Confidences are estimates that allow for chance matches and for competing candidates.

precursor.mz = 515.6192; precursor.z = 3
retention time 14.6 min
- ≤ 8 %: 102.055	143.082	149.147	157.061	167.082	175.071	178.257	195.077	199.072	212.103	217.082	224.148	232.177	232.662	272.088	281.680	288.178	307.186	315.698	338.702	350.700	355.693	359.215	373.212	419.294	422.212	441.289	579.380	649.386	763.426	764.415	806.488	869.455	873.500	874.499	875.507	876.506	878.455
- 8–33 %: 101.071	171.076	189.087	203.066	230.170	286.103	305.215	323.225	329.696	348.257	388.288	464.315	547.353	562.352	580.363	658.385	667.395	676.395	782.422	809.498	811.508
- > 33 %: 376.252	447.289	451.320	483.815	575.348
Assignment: [TMTpro]-AAQTSDSEK[TMTpro]
Confidence: 0.99
Other contenders: none found
Elemental formula: C52[13C]14H111N13[15N]4O24; Bond coverage: 8 of 8; Species: Mus musculus; Precursor neutral mass: 1543.836 Da; Residues the ladder does not order: none
Ions assigned: y1 = 451.320; y2 = 580.363; y3 = 667.395; y4 = 782.422; y5 = 869.455; b1 = 376.252; b2 = 447.289; b3 = 575.348; b4 = 676.395; b5 = 763.426; b6 = 878.455; y2-H2O = 562.352; y2-H2O^2 = 281.680; y3-H2O = 649.386; y4-H2O = 764.415; b4-H2O = 658.385; a1 = 348.257; a2 = 419.294; a3 = 547.353; int. TS-H2O = 171.076; int. SD-CO = 175.071; int. TS = 189.087; int. SE-H2O = 199.072; int. SD = 203.066; int. SE = 217.082; Imm-Q = 101.071; Imm-E = 102.055; whole tag = 305.215

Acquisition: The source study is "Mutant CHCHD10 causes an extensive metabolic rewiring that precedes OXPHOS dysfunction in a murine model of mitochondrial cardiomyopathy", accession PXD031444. The sample is from Mus musculus. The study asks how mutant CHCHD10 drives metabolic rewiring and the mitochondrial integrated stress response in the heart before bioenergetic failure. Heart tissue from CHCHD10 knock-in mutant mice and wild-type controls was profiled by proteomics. Conditions of this sample: material: heart. The proteins were cleaved with trypsin. Instrument used: Orbitrap Fusion Lumos. Fragmentation used: HCD.